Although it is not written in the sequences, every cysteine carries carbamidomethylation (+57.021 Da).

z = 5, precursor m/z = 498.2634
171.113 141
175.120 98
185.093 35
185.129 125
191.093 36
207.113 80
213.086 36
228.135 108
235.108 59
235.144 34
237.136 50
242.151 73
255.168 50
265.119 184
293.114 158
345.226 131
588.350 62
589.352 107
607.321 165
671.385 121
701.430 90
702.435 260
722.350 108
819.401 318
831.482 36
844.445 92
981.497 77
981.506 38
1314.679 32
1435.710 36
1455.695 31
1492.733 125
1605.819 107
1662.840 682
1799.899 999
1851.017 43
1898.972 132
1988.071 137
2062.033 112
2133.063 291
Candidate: ALAVAYVHGLGPRPEHPDFDAVR [99%]
Modified residues: none
Formula: C113H171N33O31
Intensity explained: 72%
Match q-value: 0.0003
Protein match: Styrene monooxygenase StyA (styA1, A0ABY3YZ84)
Precursor neutral mass: 2486.281 Da
Residues the ladder does not order: A1-L2, A3-V4, P12-H16, F19-D20, A21-V22
Identified fragments:
171.113: internal AV
175.120: y1
185.093: internal PD-CO
185.129: b2
207.113: internal AY-CO
213.086: internal PD
228.135: internal GLG
235.108: internal AY
237.136: internal VH
242.151: internal AVA
345.226: y3
607.321: y5
722.350: y6
819.401: y7
1435.710: y12
1492.733: y13
1605.819: y14
1662.840: y15
1799.899: y16
1898.972: y17
2062.033: y18
2133.063: y19

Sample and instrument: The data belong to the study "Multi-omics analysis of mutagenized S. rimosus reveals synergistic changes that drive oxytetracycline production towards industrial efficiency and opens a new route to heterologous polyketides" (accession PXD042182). The sample under study is from Streptomyces rimosus subsp. rimosus. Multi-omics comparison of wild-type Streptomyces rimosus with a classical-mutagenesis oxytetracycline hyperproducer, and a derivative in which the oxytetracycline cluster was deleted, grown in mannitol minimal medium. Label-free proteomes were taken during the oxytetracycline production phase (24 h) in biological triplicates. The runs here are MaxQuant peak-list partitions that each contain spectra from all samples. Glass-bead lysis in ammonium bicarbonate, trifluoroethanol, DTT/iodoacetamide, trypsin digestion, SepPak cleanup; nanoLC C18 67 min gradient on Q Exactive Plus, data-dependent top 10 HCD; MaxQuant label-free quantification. Recorded for this sample: material: cells. Digest: trypsin. Multiply charged fragments may be listed at their singly charged m/z, since the data were charge-deconvoluted.